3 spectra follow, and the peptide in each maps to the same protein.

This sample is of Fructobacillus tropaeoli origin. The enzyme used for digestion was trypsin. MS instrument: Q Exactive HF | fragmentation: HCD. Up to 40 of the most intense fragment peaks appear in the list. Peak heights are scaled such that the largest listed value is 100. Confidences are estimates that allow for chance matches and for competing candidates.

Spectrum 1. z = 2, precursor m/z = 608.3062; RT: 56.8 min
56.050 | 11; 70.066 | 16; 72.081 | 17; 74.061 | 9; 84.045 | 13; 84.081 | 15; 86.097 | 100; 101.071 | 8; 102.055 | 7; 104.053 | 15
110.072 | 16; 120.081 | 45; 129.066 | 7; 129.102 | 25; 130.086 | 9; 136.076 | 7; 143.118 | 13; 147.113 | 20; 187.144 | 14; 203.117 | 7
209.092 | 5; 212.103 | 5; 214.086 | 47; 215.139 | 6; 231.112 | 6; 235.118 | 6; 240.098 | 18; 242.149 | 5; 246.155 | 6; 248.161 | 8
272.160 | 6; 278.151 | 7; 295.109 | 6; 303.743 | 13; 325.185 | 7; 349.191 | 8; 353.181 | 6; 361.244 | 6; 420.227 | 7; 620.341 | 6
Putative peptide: [Gln->pyro-Glu]-QQIQDSLAAMK - 99%
Explained peaks:
| m/z | ion |
|---|---|
| 84.045 | a1 |
| 84.081 | imm. K-NH3 |
| 86.097 | imm. L/I |
| 101.071 | imm. Q |
| 104.053 | imm. M |
| 129.102 | y1-H2O |
| 130.086 | y1-NH3 |
| 147.113 | y1 |
| 212.103 | a2 |
| 240.098 | b2 |
| 272.160 | int(SLA) |
| 278.151 | y2 |
| 325.185 | a3 |
| 349.191 | y3 |
| 353.181 | b3 |
| 420.227 | y4 |
| 620.341 | y6 |

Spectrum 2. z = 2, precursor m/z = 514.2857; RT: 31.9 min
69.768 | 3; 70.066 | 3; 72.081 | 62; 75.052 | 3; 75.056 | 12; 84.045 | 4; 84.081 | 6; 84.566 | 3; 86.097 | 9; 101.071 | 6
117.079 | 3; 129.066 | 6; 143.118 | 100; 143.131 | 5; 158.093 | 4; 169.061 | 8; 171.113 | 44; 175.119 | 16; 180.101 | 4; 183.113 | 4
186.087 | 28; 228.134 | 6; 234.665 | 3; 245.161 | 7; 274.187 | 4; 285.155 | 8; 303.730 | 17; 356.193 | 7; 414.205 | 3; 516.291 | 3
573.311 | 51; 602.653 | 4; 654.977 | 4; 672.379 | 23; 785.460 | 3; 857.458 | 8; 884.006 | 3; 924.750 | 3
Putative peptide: AVGQVGNQVR - 99%
Explained peaks:
| m/z | ion |
|---|---|
| 72.081 | imm. V |
| 84.045 | imm. Q-NH3 |
| 101.071 | imm. Q |
| 143.118 | a2 |
| 158.093 | y1-NH3 |
| 171.113 | b2 |
| 175.119 | y1 |
| 186.087 | int(GQ) |
| 228.134 | b3 |
| 274.187 | y2 |
| 285.155 | int(VGQ) |
| 356.193 | b4 |
| 516.291 | y4 |
| 573.311 | y5 |
| 672.379 | y6 |
| 857.458 | y8 |

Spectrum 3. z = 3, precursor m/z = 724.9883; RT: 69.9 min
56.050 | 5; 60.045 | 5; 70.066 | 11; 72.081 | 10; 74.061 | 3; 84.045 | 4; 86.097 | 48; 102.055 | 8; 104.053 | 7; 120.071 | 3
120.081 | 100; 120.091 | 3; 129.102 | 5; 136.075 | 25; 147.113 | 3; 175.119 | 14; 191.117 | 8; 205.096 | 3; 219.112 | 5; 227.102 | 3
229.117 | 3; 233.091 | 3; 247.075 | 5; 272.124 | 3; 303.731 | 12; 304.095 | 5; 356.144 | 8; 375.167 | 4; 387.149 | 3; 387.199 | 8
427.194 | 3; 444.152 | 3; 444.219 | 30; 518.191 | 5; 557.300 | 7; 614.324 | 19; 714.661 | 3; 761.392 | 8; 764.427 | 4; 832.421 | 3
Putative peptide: MDGVDPEEYSAFAFGLGPDR - 99%
Explained peaks:
| m/z | ion |
|---|---|
| 60.045 | imm. S |
| 70.066 | imm. P |
| 72.081 | imm. V |
| 84.045 | imm. E-H2O |
| 86.097 | imm. L/I |
| 102.055 | imm. E |
| 104.053 | imm. M |
| 120.081 | imm. F |
| 136.075 | imm. Y |
| 175.119 | y1 |
| 191.117 | int(AF-CO) |
| 205.096 | int(FG) |
| 219.112 | int(AF) |
| 227.102 | int(PE) |
| 247.075 | b2 |
| 272.124 | int(DGV) |
| 304.095 | b3 |
| 356.144 | int(PEE) |
| 387.149 | int(DGVD) |
| 387.199 | y3 |
| 427.194 | y4-NH3 |
| 444.219 | y4 |
| 518.191 | b5 |
| 557.300 | y5 |
| 614.324 | y6 |
| 761.392 | y7 |
| 832.421 | y8 |

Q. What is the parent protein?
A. Phenylalanine--tRNA ligase alpha subunit (pheS, A0A3F3HGZ0).

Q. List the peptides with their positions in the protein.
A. AVGQVGNQVR (56-65), QQIQDSLAAMK (66-76), MDGVDPEEYSAFAFGLGPDR (300-319).

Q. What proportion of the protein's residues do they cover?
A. 41 of 349 residues covered (12%).